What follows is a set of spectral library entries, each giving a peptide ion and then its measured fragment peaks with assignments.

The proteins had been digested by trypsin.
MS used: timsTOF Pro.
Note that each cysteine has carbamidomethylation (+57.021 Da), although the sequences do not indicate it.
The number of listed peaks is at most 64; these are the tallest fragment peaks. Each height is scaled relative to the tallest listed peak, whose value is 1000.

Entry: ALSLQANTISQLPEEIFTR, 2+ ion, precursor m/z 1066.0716
```
265.113/18
272.161/39 = b3+
276.167/14 = y2+
288.134/22
354.161/14
365.184/14
371.216/14
387.197/15
400.218/32 = int(SLQA)
452.286/17
456.316/14
472.250/15
514.289/19
523.285/14
528.276/25
536.315/18 = y4+
536.406/14
566.322/23 = b6-H2O+
574.323/16
584.335/35 = b6+
597.304/18
618.164/15
635.368/15
659.397/14
665.362/34 = y5+
698.383/18 = b7+
721.393/53
721.412/27
737.422/14
741.201/15
744.423/14
771.437/20 = a8+
781.416/16 = b8-H2O+
794.394/21 = y6+
799.429/65 = b8+
813.924/14
891.452/384 = y7+
894.498/21 = b9-H2O+
895.508/50
912.513/86 = b9+
913.550/17
954.442/14
974.507/19
982.540/19 = b10-NH3+
995.724/18
999.550/49 = b10+
1004.538/109 = y8+
1035.019/16
1049.031/19
1057.623/20
1058.512/17
1109.583/20 = b11-H2O+
1113.528/26
1127.599/32 = b11+
1132.585/19 = y9+
1203.575/15
1219.624/63 = y10+
1223.696/14
1240.681/15 = b12+
1241.682/36
1301.637/26
1332.720/18 = y11+
2113.119/315
2131.130/1000 = precursor+
```
Probability correct: 99%

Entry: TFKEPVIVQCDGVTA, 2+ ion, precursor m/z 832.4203
```
259.090/81
373.171/97 = int(DGVT)
388.164/57 = int(VQC)
409.276/68
432.151/53 = int(CDGV)
433.155/62
444.114/69
462.218/87 = y5+
506.256/365 = b4+
515.192/104
531.214/78
543.184/211
560.208/222
567.343/100
604.323/192
618.354/56
622.248/392 = y6+
626.221/93
644.234/100
645.295/68
659.277/213
666.415/184
673.844/71
683.364/140
686.422/74
702.379/414 = b6+
714.411/55
724.340/177
742.319/86
750.303/468 = y7+
760.325/117
772.364/53
779.387/103 = b14-NH3++
787.467/100 = a7+
787.903/87
794.471/70
815.463/764 = b7+
823.403/302
841.456/68
843.415/156
849.375/207 = y8+
880.430/72
914.534/420 = b8+
942.486/78
962.457/163 = y9+
995.459/159
1042.588/101 = b9+
1043.590/153
1078.490/117
1159.590/64
1264.628/70
1374.671/185 = b12+
1415.721/79 = y13+
1445.737/135 = a13+
1451.743/62
1454.720/166
1462.592/149
1473.735/339 = b13+
1608.644/79
1647.635/72
1661.847/101
1665.822/1000
1667.726/301
2087.021/56
```
Probability correct: 99%